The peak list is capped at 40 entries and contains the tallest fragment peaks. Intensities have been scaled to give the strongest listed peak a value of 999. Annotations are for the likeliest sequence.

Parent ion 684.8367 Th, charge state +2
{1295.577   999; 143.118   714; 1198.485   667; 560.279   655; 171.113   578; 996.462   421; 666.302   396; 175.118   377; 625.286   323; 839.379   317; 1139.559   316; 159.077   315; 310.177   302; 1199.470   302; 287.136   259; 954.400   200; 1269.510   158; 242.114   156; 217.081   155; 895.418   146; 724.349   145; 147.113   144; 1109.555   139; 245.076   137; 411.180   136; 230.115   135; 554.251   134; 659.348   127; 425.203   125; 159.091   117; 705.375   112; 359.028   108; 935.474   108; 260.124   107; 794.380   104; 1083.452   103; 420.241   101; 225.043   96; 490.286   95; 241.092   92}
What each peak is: 147.113 -> y1 +K, 490.286 -> y4 +IET, 705.375 -> y6 +SQ, 935.474 -> y8 +TE, 1139.559 -> y10 +GF, 230.115 -> b2 +TQ, 287.136 -> b3 +G
Suggested sequence: TQGFTESQIETK
Probability: 90%
Competing matches: none
Modifications: none
Theoretical neutral mass: 1367.6569 Da
Intensity explained: 12%
Bonds covered: 6 of 11
Protein's organism: Caenorhabditis elegans
Observed mass: 1367.659 Da

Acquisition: Source species: Caenorhabditis elegans. Sample details: material: whole worm lysate, RNA bait pulldown; time: gravid adult; medium: NGM plates with E. coli HB101. Protease: trypsin. Acquisition was done on Q Exactive. Where isotope peaks gave a fragment's charge, it was converted to its singly charged m/z.